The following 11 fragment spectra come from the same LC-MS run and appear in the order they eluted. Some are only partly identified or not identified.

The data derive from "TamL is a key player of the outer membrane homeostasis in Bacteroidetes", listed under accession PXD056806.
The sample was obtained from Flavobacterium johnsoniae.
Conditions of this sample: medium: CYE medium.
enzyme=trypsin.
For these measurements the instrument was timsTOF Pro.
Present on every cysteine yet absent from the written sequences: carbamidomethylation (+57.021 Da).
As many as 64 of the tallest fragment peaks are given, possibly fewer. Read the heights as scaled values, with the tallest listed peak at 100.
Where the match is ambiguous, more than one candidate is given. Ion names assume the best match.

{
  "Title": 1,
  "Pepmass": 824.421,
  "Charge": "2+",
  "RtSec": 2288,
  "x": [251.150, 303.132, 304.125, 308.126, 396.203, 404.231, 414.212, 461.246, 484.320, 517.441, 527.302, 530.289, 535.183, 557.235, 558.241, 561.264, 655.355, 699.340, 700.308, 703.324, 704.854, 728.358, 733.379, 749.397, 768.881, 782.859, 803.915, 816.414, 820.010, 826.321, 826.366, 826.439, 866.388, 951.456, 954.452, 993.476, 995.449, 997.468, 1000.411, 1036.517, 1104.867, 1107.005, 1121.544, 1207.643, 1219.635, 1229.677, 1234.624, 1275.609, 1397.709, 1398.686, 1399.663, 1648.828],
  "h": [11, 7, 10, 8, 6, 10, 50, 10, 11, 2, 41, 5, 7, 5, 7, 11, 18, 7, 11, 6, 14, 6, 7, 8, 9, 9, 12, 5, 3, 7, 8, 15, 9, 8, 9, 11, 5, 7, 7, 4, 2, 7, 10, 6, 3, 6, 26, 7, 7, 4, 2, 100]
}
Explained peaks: b2 = 251.150, b3-H2O = 396.203, b3 = 414.212, b4 = 527.302, y10²⁺ = 561.264, b5 = 655.355, y12²⁺ = 699.340, b13-H2O²⁺ = 728.358, b8-H2O = 954.452, y9 = 993.476, y10 = 1121.544, y11 = 1234.624, y12 = 1397.709
Sequences that fit:
1. LHYIQTDTTATLDR (confidence 90%)
Matched intensity: 36%
Protein's organism: Flavobacterium johnsoniae

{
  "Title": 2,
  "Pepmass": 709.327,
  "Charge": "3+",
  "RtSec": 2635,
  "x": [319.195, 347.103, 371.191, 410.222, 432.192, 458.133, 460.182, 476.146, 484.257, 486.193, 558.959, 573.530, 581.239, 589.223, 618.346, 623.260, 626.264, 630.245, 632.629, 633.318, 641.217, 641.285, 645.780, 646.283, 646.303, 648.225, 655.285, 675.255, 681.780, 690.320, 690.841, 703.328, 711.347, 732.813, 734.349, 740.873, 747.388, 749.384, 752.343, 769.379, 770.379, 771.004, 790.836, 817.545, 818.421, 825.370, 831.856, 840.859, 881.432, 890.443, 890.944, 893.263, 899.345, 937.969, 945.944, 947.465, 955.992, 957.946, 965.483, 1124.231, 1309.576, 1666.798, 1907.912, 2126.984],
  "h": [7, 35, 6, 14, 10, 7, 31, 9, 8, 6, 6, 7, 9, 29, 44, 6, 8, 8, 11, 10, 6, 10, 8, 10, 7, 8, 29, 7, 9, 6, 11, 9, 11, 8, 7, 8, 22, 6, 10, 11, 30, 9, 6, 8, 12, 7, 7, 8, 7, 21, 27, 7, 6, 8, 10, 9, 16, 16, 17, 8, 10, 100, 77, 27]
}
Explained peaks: y3 = 319.195, b3 = 347.103, int(AEAV) = 371.191, a4 = 432.192, b4 = 460.182, b11²⁺ = 581.239, b5 = 589.223, y6 = 618.346, y12²⁺ = 633.318, b12-H2O²⁺ = 645.780, b12-H2O²⁺+i = 646.283, b13-NH3²⁺ = 681.780, y19³⁺ = 690.320, precursor-H2O³⁺ = 703.328, y14²⁺ = 740.873, y7 = 747.388, y15²⁺ = 769.379, y8 = 818.421, y17-H2O²⁺ = 881.432, y17²⁺ = 890.443, y17²⁺+i = 890.944, y18-H2O²⁺ = 945.944, y9-H2O = 947.465, y9 = 965.483, y16 = 1666.798
Sequences that fit:
1. GCEIEGTNKDGFAEAVETAK (confidence 99%)
Matched intensity: 51%
Protein's organism: Flavobacterium johnsoniae

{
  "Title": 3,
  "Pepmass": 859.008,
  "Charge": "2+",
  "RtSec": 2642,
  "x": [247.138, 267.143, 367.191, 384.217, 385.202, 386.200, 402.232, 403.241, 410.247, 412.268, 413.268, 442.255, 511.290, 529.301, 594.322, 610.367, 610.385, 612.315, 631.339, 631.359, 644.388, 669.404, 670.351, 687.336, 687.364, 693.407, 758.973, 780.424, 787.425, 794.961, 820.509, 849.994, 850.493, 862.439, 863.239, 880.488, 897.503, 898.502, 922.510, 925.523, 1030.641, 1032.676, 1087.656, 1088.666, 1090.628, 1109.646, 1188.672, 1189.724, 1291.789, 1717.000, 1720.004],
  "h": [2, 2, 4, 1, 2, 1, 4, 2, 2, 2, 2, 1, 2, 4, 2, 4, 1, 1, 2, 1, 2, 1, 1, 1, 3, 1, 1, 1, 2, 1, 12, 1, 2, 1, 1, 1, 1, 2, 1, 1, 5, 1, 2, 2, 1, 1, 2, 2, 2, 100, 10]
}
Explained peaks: y3 = 412.268, b6-H2O = 511.290, b6 = 529.301, y5 = 610.367, y12²⁺ = 644.388, b8 = 687.364, y7 = 820.509, precursor-H2O²⁺ = 849.994, precursor-NH3²⁺ = 850.493, b10 = 897.503, y9 = 1030.641, y10 = 1087.656, y10+i = 1088.666, precursor = 1717.000
Sequences that fit:
1. TTGAVVTGPIPLPTHKK (confidence 90%)
Matched intensity: 68%
Protein's organism: Flavobacterium johnsoniae

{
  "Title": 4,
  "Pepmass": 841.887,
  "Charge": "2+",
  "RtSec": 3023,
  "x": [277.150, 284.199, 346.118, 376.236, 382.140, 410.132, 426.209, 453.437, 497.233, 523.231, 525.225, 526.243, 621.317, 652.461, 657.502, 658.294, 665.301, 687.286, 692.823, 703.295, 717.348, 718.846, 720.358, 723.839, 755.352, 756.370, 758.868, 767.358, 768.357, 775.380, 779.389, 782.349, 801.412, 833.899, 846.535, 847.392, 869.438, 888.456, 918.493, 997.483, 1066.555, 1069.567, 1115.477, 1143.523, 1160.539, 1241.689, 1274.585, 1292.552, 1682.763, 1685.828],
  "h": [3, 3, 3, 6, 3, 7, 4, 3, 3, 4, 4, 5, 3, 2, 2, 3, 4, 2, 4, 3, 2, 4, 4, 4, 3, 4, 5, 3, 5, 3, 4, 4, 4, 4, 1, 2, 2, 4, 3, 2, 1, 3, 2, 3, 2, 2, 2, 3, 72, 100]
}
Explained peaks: a3 = 382.140, b3 = 410.132, b4 = 523.231, y4 = 526.243, y11²⁺ = 718.846, y12-H2O²⁺ = 767.358, y8 = 997.483, y9-NH3 = 1143.523, y9 = 1160.539
Sequences that fit:
1. MDYLYDKVETYDK (confidence 90%)
Matched intensity: 11%

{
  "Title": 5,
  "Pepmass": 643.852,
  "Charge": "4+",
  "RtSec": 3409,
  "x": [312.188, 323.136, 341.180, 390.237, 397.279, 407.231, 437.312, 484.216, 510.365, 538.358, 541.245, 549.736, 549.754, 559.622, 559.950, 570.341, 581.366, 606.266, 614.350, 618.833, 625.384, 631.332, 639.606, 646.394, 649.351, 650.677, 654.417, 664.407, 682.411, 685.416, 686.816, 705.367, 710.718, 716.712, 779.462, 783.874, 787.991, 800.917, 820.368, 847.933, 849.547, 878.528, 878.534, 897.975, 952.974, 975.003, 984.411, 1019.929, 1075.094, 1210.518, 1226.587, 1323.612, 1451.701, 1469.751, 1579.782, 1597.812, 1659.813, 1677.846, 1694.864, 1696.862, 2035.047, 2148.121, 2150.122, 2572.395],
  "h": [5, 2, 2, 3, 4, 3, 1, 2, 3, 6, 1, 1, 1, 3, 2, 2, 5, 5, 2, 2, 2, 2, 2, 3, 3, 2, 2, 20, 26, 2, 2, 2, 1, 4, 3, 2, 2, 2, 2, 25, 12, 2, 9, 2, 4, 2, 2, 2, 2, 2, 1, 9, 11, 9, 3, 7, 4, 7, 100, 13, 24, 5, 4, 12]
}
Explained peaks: b3 = 312.188, int(SGPV) = 341.180, int(PLII) = 437.312, a5 = 510.365, b5 = 538.358, int(PLIISG) = 581.366, b6 = 625.384, precursor-NH3⁴⁺ = 639.606, y10²⁺ = 649.351, a7 = 654.417, b7-H2O = 664.407, b7 = 682.411, y19³⁺ = 716.712, b8 = 779.462, y14²⁺ = 847.933, b9 = 878.534, y12 = 1469.751, y13-H2O = 1579.782, y13 = 1597.812, y14-NH3 = 1677.846, y14 = 1694.864, y18 = 2035.047, y19 = 2148.121, precursor = 2572.395
Sequences that fit:
1. TPLIISGPVPQGDRHEFNELKPK (confidence 90%)
Matched intensity: 69%
Protein's organism: Flavobacterium johnsoniae

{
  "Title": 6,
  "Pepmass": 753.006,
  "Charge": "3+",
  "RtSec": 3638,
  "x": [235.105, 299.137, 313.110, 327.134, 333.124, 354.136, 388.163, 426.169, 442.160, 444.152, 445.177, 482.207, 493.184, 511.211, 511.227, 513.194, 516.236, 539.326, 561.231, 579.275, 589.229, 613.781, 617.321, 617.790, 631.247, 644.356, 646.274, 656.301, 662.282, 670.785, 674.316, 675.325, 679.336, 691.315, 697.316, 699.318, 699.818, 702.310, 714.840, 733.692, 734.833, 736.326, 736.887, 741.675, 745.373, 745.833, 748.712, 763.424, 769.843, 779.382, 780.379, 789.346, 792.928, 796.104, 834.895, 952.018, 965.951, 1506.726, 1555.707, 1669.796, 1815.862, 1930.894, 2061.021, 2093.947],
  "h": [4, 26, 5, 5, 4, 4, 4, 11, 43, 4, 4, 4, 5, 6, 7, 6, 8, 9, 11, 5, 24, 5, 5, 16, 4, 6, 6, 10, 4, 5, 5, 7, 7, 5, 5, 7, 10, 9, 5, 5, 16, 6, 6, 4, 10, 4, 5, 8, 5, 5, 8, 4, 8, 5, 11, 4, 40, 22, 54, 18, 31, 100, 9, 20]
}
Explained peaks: a2 = 299.137, b2 = 327.134, b3 = 442.160, a4 = 561.231, b4 = 589.229, y11²⁺ = 617.790, a5 = 674.316, y12²⁺ = 699.318, y12²⁺+i = 699.818, b5 = 702.310, y13²⁺ = 734.833, y14-NH3²⁺ = 769.843, b6 = 789.346, y15²⁺ = 834.895, y17²⁺ = 965.951, y14 = 1555.707, y16 = 1815.862, y17 = 1930.894, y18 = 2093.947
Sequences that fit:
1. YYDFLSAYSAVNQGHCHPK (confidence 90%)
Matched intensity: 60%

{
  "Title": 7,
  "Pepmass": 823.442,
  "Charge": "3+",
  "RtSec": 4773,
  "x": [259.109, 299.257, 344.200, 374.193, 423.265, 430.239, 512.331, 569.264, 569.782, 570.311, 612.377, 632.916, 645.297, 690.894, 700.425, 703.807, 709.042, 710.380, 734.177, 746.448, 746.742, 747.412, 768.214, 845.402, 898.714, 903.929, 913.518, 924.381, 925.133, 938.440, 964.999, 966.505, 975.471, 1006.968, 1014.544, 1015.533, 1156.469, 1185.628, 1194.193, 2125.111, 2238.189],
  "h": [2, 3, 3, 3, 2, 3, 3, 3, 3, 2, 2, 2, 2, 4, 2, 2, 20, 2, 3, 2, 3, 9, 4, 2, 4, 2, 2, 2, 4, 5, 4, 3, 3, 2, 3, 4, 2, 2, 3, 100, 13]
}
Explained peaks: b3 = 344.200, y19³⁺ = 709.042, y20³⁺ = 746.742, y17²⁺ = 964.999, y19 = 2125.111, y20 = 2238.189
Sequences that fit:
1. VMIPVLDDNQRAEIEAISDLVK (confidence 60%)

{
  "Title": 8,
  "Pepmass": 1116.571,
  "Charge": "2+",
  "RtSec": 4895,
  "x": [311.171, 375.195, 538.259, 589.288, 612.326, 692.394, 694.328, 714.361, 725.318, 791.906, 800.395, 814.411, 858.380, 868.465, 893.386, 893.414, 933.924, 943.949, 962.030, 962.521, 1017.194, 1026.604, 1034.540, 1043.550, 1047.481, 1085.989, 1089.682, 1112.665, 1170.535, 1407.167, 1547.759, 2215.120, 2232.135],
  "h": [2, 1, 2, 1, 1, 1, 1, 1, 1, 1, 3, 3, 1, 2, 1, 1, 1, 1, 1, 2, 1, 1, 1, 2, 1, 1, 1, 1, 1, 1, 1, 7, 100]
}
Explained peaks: y3 = 375.195, y4 = 538.259, b7 = 800.395, y6 = 814.411, y18-NH3²⁺ = 1034.540, precursor = 2232.135
Sequences that fit:
1. FPVNDNLASLSFLYLYNNK (confidence 60%)

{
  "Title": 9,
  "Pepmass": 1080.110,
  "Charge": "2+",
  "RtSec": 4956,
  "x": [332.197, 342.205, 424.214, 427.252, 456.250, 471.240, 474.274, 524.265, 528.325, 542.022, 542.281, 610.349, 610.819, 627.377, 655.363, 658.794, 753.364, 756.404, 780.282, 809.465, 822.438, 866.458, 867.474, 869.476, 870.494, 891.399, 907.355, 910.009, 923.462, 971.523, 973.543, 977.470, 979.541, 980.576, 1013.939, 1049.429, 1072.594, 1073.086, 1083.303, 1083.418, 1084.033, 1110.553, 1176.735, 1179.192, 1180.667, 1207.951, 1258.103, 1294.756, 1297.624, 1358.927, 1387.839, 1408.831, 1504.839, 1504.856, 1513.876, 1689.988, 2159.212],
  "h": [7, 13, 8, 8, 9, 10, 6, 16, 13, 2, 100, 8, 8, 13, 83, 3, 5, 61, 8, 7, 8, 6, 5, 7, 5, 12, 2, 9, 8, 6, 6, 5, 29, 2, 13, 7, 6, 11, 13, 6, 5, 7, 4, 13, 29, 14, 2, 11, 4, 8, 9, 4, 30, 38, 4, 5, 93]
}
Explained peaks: b3 = 342.205, int(LIEA) = 427.252, y4-H2O = 456.250, b4 = 471.240, y4 = 474.274, b5-H2O = 524.265, b5 = 542.281, b6 = 655.363, y7 = 756.404, y15²⁺ = 809.465, b8 = 866.458, y8 = 869.476, b9 = 979.541, y11 = 1180.667, y14 = 1504.856, precursor = 2159.212
Sequences that fit:
1. DLIEAIPNLPITLPANELGR (confidence 90%)
Matched intensity: 62%
Protein's organism: Flavobacterium johnsoniae

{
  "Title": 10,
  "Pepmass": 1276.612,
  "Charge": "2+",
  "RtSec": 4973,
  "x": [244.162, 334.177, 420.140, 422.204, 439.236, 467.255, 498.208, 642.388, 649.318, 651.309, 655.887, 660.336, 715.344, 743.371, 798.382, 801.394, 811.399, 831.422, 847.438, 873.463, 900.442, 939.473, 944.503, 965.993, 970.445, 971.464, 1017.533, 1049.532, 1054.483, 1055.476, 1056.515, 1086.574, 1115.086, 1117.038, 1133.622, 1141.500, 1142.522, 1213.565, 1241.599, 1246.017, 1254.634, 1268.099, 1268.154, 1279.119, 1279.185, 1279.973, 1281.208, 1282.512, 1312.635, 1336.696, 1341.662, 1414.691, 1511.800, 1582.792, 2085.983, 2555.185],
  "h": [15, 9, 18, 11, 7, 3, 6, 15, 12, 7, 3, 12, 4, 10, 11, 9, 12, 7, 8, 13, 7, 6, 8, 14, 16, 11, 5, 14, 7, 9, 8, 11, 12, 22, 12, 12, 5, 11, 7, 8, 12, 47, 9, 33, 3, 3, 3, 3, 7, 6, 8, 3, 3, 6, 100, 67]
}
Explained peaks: y2 = 244.162, b6 = 651.309, b7 = 798.382, y8 = 939.473, y9 = 1054.483, y20²⁺ = 1117.038, y10 = 1141.500, b11 = 1213.565, precursor-NH3²⁺ = 1268.099, b12 = 1312.635, y19 = 2085.983
Sequences that fit:
1. VGYFPSFTAGWVVSDESFFGQPK (confidence 90%)
Matched intensity: 35%
Protein's organism: Flavobacterium johnsoniae

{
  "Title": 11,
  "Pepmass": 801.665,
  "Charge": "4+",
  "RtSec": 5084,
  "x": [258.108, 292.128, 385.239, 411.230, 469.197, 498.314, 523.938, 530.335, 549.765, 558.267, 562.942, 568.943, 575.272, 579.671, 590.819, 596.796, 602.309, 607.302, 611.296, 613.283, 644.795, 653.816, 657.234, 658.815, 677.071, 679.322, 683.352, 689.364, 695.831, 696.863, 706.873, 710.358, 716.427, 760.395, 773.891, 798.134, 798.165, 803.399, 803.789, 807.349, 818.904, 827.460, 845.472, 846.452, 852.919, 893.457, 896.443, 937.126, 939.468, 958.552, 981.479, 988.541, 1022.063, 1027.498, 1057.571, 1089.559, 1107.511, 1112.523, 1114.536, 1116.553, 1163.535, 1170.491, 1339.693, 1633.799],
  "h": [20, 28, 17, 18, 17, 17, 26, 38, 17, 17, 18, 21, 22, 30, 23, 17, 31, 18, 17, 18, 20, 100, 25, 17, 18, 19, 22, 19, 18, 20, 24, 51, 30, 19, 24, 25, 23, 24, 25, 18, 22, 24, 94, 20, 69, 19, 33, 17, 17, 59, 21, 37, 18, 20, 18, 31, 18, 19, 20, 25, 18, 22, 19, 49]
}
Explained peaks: y4 = 530.335, b16³⁺ = 568.943, b12-H2O²⁺ = 644.795, b12²⁺ = 653.816, b6 = 679.322, b13²⁺ = 710.358, y6 = 716.427, b7-H2O = 760.395, y7-H2O = 827.460, y7 = 845.472, b16²⁺ = 852.919, b17-H2O²⁺ = 893.457, y8 = 958.552, b22-H2O²⁺ = 1114.536, b15 = 1633.799
Sequences that fit:
1. HTVFGHVVEGQDIVDAVAQGDALESVEIIR (confidence 90%)
Matched intensity: 38%
Protein's organism: Flavobacterium johnsoniae